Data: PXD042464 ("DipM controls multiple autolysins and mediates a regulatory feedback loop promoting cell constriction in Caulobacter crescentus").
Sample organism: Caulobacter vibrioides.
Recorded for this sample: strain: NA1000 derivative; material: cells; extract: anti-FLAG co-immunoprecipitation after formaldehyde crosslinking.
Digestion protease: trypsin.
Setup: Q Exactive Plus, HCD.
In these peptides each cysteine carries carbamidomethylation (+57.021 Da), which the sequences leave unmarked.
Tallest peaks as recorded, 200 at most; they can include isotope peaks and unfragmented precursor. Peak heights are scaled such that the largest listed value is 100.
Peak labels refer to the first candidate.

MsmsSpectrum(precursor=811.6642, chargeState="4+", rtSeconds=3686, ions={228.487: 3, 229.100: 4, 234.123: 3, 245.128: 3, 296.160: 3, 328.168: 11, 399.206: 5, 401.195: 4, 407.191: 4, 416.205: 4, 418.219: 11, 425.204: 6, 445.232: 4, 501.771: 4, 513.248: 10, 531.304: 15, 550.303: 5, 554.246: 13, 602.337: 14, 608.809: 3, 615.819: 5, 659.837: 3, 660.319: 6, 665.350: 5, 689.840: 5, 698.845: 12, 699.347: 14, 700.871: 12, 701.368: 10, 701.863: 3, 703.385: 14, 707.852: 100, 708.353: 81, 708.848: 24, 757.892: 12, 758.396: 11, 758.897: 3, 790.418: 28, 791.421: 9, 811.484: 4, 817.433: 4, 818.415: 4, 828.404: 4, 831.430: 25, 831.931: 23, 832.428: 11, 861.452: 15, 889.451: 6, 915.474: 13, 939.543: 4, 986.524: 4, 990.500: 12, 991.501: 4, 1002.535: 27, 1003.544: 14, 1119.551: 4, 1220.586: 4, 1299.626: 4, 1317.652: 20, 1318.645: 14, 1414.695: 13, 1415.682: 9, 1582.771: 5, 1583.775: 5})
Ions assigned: nothing assigned
Sequence: unidentified
Neutral mass: 3242.628 Da